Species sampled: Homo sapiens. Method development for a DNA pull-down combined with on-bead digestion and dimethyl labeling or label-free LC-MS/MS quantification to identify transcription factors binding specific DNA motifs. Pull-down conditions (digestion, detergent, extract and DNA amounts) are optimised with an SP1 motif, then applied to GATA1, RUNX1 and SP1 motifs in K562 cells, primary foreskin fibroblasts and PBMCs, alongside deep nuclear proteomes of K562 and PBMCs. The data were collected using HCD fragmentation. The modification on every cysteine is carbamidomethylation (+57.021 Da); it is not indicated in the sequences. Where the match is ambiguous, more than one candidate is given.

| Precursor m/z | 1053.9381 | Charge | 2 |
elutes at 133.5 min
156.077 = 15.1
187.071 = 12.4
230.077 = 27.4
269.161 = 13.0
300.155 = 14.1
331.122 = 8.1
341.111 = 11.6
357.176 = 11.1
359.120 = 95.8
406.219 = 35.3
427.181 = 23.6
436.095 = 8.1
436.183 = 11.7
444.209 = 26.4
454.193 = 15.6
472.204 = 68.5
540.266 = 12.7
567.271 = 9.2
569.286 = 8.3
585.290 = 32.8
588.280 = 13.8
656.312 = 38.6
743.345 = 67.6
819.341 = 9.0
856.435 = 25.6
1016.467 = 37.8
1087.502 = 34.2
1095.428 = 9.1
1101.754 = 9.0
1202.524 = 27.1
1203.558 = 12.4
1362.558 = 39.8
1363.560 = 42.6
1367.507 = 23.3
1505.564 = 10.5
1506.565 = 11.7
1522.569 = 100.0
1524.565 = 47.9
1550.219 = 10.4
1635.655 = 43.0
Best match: DGGELLCCDACISSYHIH (prob. 0.99)
Elemental formula: C86H131N25O31S3 | Share of listed intensity explained: 80% | Cleavages seen: 15 of 17
What each peak is:
156.077 = 15.1 "y1"
187.071 = 12.4 "GE internal"
230.077 = 27.4 "b3"
269.161 = 13.0 "y2"
300.155 = 14.1 "GEL internal"
331.122 = 8.1 "?"
341.111 = 11.6 "b4-18"
357.176 = 11.1 "GGEL internal"
359.120 = 95.8 "b4"
406.219 = 35.3 "y3"
427.181 = 23.6 "?"
436.095 = 8.1 "CCD internal"
436.183 = 11.7 "?"
444.209 = 26.4 "a5"
454.193 = 15.6 "b5-18"
472.204 = 68.5 "b5"
540.266 = 12.7 "?"
567.271 = 9.2 "b6-18"
569.286 = 8.3 "y4"
585.290 = 32.8 "b6"
588.280 = 13.8 "?"
656.312 = 38.6 "y5"
743.345 = 67.6 "y6"
819.341 = 9.0 "?"
856.435 = 25.6 "y7"
1016.467 = 37.8 "y8"
1087.502 = 34.2 "y9"
1095.428 = 9.1 "?"
1101.754 = 9.0 "?"
1202.524 = 27.1 "y10"
1203.558 = 12.4 "?"
1362.558 = 39.8 "y11"
1363.560 = 42.6 "y11 13C"
1367.507 = 23.3 "?"
1505.564 = 10.5 "?"
1506.565 = 11.7 "?"
1522.569 = 100.0 "y12"
1524.565 = 47.9 "?"
1550.219 = 10.4 "?"
1635.655 = 43.0 "y13"